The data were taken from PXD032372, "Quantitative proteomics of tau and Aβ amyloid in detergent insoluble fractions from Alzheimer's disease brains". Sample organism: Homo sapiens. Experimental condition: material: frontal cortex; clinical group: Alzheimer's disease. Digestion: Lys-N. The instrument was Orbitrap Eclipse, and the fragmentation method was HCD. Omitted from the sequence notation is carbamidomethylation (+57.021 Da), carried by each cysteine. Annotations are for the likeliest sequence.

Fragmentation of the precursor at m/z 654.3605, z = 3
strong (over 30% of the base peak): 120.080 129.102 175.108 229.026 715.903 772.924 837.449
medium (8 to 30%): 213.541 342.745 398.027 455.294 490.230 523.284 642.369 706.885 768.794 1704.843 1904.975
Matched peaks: 175.108 -> y2 +VG | 455.294 -> b4 | 642.369 -> b12^2+ | 715.903 -> b13^2+ +F | 772.924 -> b14^2+ +N | 837.449 -> b15^2+ +E | 490.230 -> internal EVFN | 120.080 -> immonium F
Best candidate: KNVLSLTNKGEVFNELVG (confidence 90%)
Modifications: none
Molecular formula: C87H145N23O28
Bonds covered: 6 of 17
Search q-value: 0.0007
From protein: Integrin beta-1 (ITGB1, P05556)
Protein's organism: Homo sapiens
Observed mass: 1960.060 Da
Order taken from the database: K1-L4, S5-V12, V17-G18